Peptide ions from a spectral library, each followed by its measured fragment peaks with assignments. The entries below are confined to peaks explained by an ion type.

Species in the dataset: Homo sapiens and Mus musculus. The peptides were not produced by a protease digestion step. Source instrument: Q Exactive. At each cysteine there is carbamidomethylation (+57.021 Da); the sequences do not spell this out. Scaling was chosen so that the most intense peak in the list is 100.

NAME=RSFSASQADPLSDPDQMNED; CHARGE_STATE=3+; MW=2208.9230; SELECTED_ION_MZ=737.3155
#peak_mz | height | label
101.069 | 6 | immonium Q
102.055 | 6 | immonium E
104.053 | 6 | immonium M
134.044 | 6 | y1
183.149 | 8 | PL-CO internal
198.087 | 4 | SQ-H2O internal
211.143 | 5 | PL internal
213.086 | 6 | DP internal
216.097 | 8 | SQ internal
244.092 | 9 | DQ internal
245.076 | 14 | y2-H2O
263.086 | 4 | y2
298.175 | 3 | PLS internal
309.653 | 3 | b6-H2O²⁺
318.658 | 3 | b6²⁺
341.144 | 15 | PDQ internal
375.131 | 3 | DQM internal
377.129 | 5 | y3
413.201 | 13 | DPLS internal
456.172 | 3 | DPDQ internal
472.185 | 4 | PDQM internal
478.239 | 5 | b4
549.276 | 23 | b5
586.231 | 4 | PDQMN internal
618.297 | 6 | b6-H2O
625.280 | 5 | PLSDPD internal
636.309 | 10 | b6
715.267 | 5 | PDQMNE internal
746.355 | 8 | b7-H2O
764.365 | 18 | b7
807.410 | 4 | a8
830.295 | 3 | y7-H2O
831.280 | 4 | y7-NH3
835.402 | 21 | b8
848.304 | 10 | y7
933.405 | 4 | b9-NH3
950.428 | 100 | b9
1047.480 | 10 | b10
1160.560 | 9 | b11
1260.500 | 4 | y11
1362.622 | 13 | b13
Estimated confidence: 99%

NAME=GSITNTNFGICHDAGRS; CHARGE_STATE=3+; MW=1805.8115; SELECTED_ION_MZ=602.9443
#peak_mz | height | label
110.071 | 4 | immonium H
120.081 | 4 | immonium F
129.066 | 3 | AG internal
187.144 | 5 | IT-CO internal
198.087 | 3 | TN-H2O internal
215.139 | 10 | IT internal
216.097 | 26 | TN internal
240.133 | 26 | b3-H2O
258.144 | 5 | b3
317.144 | 4 | TNT internal
319.172 | 5 | y3
321.651 | 4 | y6²⁺
341.182 | 6 | b4-H2O
359.191 | 11 | b4
390.208 | 25 | y4
505.234 | 18 | y5
642.294 | 21 | y6
715.813 | 7 | y13-H2O²⁺
766.339 | 8 | y14-H2O²⁺
802.323 | 60 | y7
915.407 | 14 | y8
972.428 | 64 | y9
1119.499 | 51 | y10
1216.514 | 6 | y11-NH3
1233.532 | 43 | y11
1334.584 | 56 | y12
1431.601 | 28 | y13-NH3
1448.628 | 57 | y13
1532.650 | 50 | y14-NH3
1549.675 | 100 | y14
1644.755 | 8 | y15-H2O
1662.766 | 6 | y15
Estimated confidence: 99%

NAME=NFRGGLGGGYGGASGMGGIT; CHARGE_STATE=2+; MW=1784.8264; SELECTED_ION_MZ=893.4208
#peak_mz | height | label
104.053 | 10 | immonium M
120.080 | 7 | immonium F
136.075 | 19 | immonium Y
228.133 | 15 | GGL internal
233.148 | 10 | y2
418.218 | 13 | b3
475.235 | 13 | b4
547.261 | 7 | b12²⁺
622.283 | 7 | y7
645.344 | 19 | b6
702.367 | 10 | b7
759.388 | 11 | b8
816.405 | 15 | b9
884.413 | 8 | precursor-H2O²⁺
951.474 | 18 | a10
979.471 | 39 | b10
1036.496 | 17 | b11
1093.499 | 18 | b12
1136.560 | 19 | a13
1164.552 | 51 | b13
1223.587 | 12 | a14
1233.578 | 15 | b14-H2O
1251.577 | 27 | b14
1290.597 | 40 | b15-H2O
1308.612 | 47 | b15
1411.643 | 19 | a16
1421.620 | 10 | b16-H2O
1439.652 | 31 | b16
1478.656 | 17 | b17-H2O
1496.661 | 25 | b17
1535.671 | 47 | b18-H2O
1553.685 | 100 | b18
1648.739 | 12 | b19-H2O
1666.743 | 8 | b19
Estimated confidence: 99%

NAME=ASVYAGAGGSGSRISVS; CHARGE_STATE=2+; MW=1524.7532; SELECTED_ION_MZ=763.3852
#peak_mz | height | label
136.075 | 17 | immonium Y
159.076 | 4 | b2
187.107 | 3 | y2-H2O
205.118 | 3 | y2
207.113 | 3 | YA-CO internal
235.107 | 5 | YA internal
235.143 | 3 | VY-CO internal
240.134 | 31 | b3-H2O
258.145 | 11 | b3
263.137 | 2 | VY internal
393.211 | 5 | a4
403.198 | 8 | b4-H2O
421.205 | 5 | b4
474.232 | 4 | b5-H2O
531.256 | 6 | b6-H2O
634.819 | 3 | y14²⁺
652.319 | 3 | b15-H2O²⁺
702.345 | 3 | b16-NH3²⁺
705.385 | 9 | y7
792.413 | 7 | y8
849.448 | 11 | y9
906.463 | 60 | y10
977.497 | 13 | y11
1016.500 | 3 | y12-H2O
1034.518 | 100 | y12
1105.560 | 54 | y13
1121.528 | 3 | b13
1268.621 | 14 | y14
Estimated confidence: 99%